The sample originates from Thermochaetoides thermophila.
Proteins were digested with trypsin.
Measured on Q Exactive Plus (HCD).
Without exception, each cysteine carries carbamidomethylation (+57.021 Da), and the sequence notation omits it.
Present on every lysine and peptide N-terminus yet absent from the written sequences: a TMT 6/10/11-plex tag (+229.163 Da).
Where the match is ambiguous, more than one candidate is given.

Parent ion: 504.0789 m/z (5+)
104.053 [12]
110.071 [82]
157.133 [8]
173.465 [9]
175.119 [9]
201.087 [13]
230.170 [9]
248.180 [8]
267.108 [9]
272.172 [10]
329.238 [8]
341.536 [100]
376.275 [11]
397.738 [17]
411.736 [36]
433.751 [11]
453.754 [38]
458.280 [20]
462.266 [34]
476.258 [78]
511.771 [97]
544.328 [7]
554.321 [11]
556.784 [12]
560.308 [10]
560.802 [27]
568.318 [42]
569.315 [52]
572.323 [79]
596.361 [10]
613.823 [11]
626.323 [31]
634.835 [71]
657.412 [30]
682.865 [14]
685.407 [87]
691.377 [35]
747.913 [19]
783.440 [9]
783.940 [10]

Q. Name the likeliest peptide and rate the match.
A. {"VENLHEALIMDVGNRPARPR": "99%"}

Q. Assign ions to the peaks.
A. {"y1+ +R": 175.119, "y2+ +P": 272.172, "y5+ +PAR": 596.361, "y7++ +NR": 433.751, "y8++ +G": 462.266, "y9+++ +V": 341.536, "y10++ +D": 569.315, "y11++ +M": 634.835, "y12++ +I": 691.377, "y13++ +L": 747.913, "y14++ +A": 783.440, "b1+ +V": 329.238, "b2+ +E": 458.280, "b3+ +N": 572.323, "b4+ +L": 685.407, "b5++ +H": 411.736, "b6++ +E": 476.258, "b7++ +A": 511.771, "b8++ +L": 568.318, "y8-NH3++": 453.754, "y10-H2O++": 560.308, "y10-NH3++": 560.802, "y11-NH3++": 626.323, "y12-NH3++": 682.865, "a3+": 544.328, "a4+": 657.412, "internal EA": 201.087, "internal HE": 267.108, "imm M": 104.053, "imm H": 110.071, "tag ion": 230.170, "y14++ isotope": 783.940}

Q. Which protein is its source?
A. UAS domain-containing protein (CTHT_0011650, G0S0Y2, Chaetomium thermophilum), residues 78 to 97.